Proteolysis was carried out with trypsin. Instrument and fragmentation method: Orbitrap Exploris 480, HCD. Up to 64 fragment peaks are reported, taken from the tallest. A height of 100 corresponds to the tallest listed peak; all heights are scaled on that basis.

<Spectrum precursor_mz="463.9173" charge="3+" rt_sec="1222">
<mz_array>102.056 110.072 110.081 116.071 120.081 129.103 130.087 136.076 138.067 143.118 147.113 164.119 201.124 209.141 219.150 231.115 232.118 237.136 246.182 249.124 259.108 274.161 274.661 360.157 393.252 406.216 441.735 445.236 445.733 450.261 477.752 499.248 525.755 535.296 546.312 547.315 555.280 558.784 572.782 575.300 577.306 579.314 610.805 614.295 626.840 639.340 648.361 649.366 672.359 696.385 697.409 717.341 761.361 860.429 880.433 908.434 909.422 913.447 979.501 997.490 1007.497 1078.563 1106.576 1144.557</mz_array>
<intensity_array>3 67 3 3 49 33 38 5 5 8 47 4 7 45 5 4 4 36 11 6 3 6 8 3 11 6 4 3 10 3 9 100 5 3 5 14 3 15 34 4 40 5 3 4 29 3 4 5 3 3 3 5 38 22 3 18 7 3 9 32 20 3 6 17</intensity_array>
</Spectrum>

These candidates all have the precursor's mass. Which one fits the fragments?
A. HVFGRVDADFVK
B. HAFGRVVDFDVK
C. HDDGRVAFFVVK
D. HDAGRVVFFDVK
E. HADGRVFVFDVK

Candidate A: HVFGRVDADFVK. Ion types: b and y; matched: 13 for A, 6 for B, 5 for C, 6 for D and 6 for E.

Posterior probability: 99%
What each peak is: 110.072 immonium H | 120.081 immonium F | 129.103 y1-H2O | 130.087 y1-NH3 | 147.113 y1 | 209.141 a2 | 237.136 b2 | 246.182 y2 | 393.252 y3 | 406.216 b7++ | 441.735 b8++ | 499.248 b9++ | 572.782 b10++ | 577.306 y10++ | 579.314 y5 | 626.840 y11++ | 997.490 b9 | 1144.557 b10